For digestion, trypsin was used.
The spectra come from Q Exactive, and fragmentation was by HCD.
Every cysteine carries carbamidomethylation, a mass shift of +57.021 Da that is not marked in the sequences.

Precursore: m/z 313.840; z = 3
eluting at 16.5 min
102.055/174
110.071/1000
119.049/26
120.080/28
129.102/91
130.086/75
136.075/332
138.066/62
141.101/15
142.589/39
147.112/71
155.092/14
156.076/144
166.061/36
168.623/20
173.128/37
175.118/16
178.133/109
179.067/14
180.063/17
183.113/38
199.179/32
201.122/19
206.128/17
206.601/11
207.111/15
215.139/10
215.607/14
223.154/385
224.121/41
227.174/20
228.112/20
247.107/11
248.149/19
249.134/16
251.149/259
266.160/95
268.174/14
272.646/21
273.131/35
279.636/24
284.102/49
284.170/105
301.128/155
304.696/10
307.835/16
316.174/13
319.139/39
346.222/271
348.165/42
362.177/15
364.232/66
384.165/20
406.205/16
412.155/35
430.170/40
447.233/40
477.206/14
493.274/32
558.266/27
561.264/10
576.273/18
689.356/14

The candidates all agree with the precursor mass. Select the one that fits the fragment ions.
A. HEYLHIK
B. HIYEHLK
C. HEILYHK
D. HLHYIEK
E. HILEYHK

The answer is E.

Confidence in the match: 98%
Fragment annotation: 147.112 [y1] | 284.170 [y2] | 142.589 [y2^2+] | 447.233 [y3] | 224.121 [y3^2+] | 576.273 [y4] | 689.356 [y5] | 251.149 [b2] | 364.232 [b3] | 493.274 [b4] | 129.102 [y1-18] | 130.086 [y1-17] | 266.160 [y2-18] | 215.607 [y3-17^2+] | 558.266 [y4-18] | 279.636 [y4-18^2+] | 346.222 [b3-18] | 223.154 [a2] | 307.835 [precursor-18^3+] | 199.179 [int IL-28] | 227.174 [int IL] | 273.131 [int YH-28] | 301.128 [int YH] | 430.170 [int EYH] | 102.055 [Imm-E] | 110.071 [Imm-H] | 136.075 [Imm-Y]